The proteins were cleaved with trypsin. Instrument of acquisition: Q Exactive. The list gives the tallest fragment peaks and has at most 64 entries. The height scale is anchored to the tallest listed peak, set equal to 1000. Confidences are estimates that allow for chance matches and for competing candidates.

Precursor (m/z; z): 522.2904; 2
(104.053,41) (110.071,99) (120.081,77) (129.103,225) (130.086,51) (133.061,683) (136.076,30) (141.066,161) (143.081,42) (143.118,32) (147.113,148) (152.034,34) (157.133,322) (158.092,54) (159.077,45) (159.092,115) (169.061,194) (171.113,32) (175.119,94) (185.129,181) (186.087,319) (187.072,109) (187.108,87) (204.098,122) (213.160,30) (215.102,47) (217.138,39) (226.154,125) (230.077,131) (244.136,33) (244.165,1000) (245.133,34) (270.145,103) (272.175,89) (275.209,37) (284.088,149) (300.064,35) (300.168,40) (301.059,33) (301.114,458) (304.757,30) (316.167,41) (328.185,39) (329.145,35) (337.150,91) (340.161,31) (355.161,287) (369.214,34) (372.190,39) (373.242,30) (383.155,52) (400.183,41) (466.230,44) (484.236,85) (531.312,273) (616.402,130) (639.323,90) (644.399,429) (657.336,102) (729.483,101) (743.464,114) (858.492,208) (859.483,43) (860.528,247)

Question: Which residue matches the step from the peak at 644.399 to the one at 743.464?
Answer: Here the gap is 99.065, a match for valine (V) with its residue mass of 99.068.

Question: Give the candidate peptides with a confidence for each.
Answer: ANDVLSSIPK
P(correct): 99%

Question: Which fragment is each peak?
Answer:
y_1-H2O: 129.103
y_1-NH3: 130.086
y_1: 147.113
a_2: 158.092
b_2-NH3: 169.061
b_2: 186.087
internal-DV-CO: 187.108
internal-VL: 213.160
internal-DV: 215.102
y_2-H2O: 226.154
internal-ND: 230.077
y_2: 244.165
b_3-NH3: 284.088
b_3: 301.114
internal-DVL: 328.185
internal-NDV: 329.145
a_4: 372.190
b_4-NH3: 383.155
b_4: 400.183
y_5: 531.312
y_6: 644.399
y_7: 743.464
y_8: 858.492

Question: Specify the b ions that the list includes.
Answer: b2, b3 and b4.